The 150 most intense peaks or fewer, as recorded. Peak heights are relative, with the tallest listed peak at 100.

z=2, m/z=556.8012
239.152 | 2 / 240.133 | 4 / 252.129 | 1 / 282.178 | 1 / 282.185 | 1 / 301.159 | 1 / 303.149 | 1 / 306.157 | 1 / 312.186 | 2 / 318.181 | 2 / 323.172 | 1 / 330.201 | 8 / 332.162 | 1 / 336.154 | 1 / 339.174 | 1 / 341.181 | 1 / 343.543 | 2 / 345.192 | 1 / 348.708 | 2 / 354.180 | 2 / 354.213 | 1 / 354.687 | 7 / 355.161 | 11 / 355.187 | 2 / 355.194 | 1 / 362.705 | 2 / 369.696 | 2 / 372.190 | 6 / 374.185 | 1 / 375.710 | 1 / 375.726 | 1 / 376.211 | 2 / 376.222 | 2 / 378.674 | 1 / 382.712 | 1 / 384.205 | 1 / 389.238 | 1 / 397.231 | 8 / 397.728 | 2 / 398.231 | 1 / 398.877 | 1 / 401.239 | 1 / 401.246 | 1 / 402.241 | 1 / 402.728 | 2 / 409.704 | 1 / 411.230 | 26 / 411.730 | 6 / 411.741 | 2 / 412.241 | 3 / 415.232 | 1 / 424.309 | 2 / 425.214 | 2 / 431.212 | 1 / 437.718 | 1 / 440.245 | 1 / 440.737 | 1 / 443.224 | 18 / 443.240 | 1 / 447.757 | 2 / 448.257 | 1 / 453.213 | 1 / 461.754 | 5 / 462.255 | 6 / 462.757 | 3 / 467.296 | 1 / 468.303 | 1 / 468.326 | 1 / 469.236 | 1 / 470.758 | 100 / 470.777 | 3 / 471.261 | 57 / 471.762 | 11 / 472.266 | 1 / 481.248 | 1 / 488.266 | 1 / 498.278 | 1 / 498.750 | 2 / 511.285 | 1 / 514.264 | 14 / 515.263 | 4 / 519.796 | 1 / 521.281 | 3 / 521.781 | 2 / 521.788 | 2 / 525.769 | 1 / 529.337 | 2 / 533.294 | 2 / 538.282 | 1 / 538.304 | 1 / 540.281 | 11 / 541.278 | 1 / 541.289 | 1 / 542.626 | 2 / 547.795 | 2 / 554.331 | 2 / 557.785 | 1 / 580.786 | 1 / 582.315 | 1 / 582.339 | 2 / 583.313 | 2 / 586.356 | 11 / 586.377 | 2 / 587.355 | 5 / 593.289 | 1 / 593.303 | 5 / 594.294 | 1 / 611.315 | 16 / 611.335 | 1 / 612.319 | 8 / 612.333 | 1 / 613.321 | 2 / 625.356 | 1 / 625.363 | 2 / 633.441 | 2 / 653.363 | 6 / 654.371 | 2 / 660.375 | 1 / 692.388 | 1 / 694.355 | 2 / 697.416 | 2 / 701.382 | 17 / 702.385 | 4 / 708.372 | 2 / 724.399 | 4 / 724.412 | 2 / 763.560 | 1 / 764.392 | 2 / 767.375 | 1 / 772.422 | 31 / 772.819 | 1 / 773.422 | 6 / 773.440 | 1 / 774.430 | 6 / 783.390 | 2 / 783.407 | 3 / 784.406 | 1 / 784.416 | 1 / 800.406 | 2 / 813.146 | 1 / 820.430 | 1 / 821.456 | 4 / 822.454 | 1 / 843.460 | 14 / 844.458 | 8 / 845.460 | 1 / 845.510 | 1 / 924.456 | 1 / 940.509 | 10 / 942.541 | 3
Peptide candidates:
  ATPAADGKAPLT - 0.99
PTMs: none | Molecular formula: C48H81N13O17 | Monoisotopic mass: 1111.5873 Da | Mass error: +0.5 ppm | Bonds covered: 10 of 11 | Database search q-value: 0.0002 | Source protein: Cell cycle exit and neuronal differentiation protein 1 (Cend1, Q9JKC6) | Organism: Mus musculus | Residues the ladder does not order: L11-T12
Fragment matches: y3 = 330.20; y4 = 401.25; y5 = 529.34; y6 = 586.36; y7 = 701.38; y8 = 772.42; y9 = 843.46; y10 = 940.51; y10^2+ = 470.76; y11^2+ = 521.28; b4 = 341.18; b9 = 783.41; b10^2+ = 440.74; y3-18 = 312.19; y10-18^2+ = 461.75; b4-18 = 323.17; b8-18 = 694.36; b11-18^2+ = 488.27; precursor-18^2+ = 547.80; int PAA = 240.13; int GKAP = 354.21; int PAAD = 355.16; int ADGK = 372.19; int PAADGK = 540.28; y10-18^2+ M+1 = 462.26; y10-18^2+ M+2 = 462.76; y10^2+ M+1 = 471.26; y10^2+ M+2 = 471.76; y10^2+ M+3 = 472.27; y11^2+ M+1 = 521.78; y11^2+ M+1 = 521.79; int PAADGK M+1 = 541.29; y6 M+1 = 587.36; y7 M+1 = 702.39; y8 M+1 = 773.42; y8 M+2 = 774.43; b9 M+1 = 784.41; b9 M+1 = 784.42; y9 M+1 = 844.46; y9 M+2 = 845.46

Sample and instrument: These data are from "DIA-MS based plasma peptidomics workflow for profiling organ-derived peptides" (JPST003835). Source organism: Mus musculus. Experimental condition: material: cerebellum; extract: endogenous peptide extract. The experiment did not involve protease digestion of the sample. Measurements were performed with timsTOF HT as the instrument.